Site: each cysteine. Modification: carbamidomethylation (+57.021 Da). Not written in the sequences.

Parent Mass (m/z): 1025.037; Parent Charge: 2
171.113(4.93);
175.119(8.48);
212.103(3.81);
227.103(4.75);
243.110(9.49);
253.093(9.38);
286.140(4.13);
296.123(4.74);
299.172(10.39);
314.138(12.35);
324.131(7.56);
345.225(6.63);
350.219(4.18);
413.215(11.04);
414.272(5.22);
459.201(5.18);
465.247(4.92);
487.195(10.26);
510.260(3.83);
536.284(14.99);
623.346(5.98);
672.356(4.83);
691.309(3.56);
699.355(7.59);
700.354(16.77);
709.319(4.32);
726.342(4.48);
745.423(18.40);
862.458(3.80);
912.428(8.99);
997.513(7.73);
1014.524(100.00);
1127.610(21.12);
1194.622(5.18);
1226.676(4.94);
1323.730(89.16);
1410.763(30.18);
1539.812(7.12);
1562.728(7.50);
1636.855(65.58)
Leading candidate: VAQNPESPVLPGDSLAEGLR
Conf.: 99%
Molecular formula: C88H145N25O31; Cleavages seen: 12 of 19; Protein match: Terpene synthase (SRIMR7_04990, A0ABY3YU02); Position in protein: 108-127; Species: Streptomyces rimosus; Observed mass: 2048.059 Da
Labelled peaks: 1014.524 [y10]; 1323.730 [y13]; 1636.855 [y16]; 1410.763 [y14]; 1127.610 [y11]; 745.423 [y7]; 314.138 [int(PES)]; 413.215 [b4]; 299.172 [b3]; 243.110 [int(QN)]; 175.119 [y1]; 1539.812 [y15]; 345.225 [y3]; 623.346 [int(PESPVL)]; 1226.676 [y12]; 171.113 [b2]; 227.103 [int(PE)]; 296.123 [int(PES-H2O)]; 726.342 [b7]; 709.319 [b7-NH3]; 510.260 [int(PESPV)]; 212.103 [int(NP)]

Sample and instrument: Sample: Streptomyces rimosus subsp. rimosus. Sample conditions: material: cells. Digestion of the proteins employed trypsin. Data acquired on Q Exactive HF. Where isotope peaks gave a fragment's charge, it was converted to its singly charged m/z.